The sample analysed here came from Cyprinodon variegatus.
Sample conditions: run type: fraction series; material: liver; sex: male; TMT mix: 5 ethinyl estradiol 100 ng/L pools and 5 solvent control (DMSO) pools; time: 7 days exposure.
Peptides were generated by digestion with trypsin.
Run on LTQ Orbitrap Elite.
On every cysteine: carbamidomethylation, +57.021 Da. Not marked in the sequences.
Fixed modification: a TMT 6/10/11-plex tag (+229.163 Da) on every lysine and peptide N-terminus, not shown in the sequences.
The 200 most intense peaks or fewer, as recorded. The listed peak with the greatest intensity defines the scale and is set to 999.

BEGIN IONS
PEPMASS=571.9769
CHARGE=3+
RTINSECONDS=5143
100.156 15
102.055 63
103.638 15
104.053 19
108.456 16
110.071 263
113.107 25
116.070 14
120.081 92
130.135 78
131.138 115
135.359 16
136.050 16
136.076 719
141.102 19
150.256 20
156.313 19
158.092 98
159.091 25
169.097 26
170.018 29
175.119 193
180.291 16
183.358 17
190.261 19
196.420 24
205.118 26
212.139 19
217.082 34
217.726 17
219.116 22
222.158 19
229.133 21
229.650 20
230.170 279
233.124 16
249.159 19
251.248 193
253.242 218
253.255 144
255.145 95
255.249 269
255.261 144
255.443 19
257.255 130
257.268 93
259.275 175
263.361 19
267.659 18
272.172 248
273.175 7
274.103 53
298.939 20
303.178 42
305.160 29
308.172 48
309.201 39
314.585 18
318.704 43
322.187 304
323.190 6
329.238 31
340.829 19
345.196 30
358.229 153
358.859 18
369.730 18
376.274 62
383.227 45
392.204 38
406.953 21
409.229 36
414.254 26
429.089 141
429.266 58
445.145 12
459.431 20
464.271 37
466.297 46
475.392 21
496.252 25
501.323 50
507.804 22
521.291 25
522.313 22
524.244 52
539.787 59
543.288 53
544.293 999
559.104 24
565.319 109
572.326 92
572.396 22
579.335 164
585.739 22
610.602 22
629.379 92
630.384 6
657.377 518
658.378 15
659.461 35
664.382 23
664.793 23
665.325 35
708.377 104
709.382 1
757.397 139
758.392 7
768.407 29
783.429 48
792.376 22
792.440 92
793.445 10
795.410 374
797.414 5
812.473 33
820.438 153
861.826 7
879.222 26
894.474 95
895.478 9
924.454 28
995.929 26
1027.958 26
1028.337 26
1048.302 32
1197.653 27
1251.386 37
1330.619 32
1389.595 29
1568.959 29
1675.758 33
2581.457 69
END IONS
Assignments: 175.12 -> y1; 272.17 -> y2; 409.23 -> y3; 205.12 -> y3^2+; 522.31 -> y4; 579.34 -> y5; 708.38 -> y6; 795.41 -> y7; 894.47 -> y8; 358.23 -> b1; 429.27 -> b2; 544.29 -> b3; 657.38 -> b4; 820.44 -> b5; 158.09 -> y1-17; 255.15 -> y2-17; 392.20 -> y3-17; 629.38 -> a4; 792.44 -> a5; 217.08 -> SE internal; 274.10 -> SEG internal; 308.17 -> GLH internal; 102.06 -> immonium E; 110.07 -> immonium H; 136.08 -> immonium Y; 230.17 -> intact tag; 130.14 -> tag reporter; 131.14 -> tag reporter; 273.18 -> y2 iso1; 630.38 -> a4 iso1; 658.38 -> b4 iso1; 709.38 -> y6 iso1; 793.45 -> a5 iso1; 895.48 -> y8 iso1
Top hit: QADLYVSEGLHPR
Reliability: high
Mods: only the fixed ones
Calculated mass: 1712.9049 Da
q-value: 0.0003
Source protein: Chaperonin containing TCP1, subunit 6A (zeta 1) (A0A3Q2CHU3)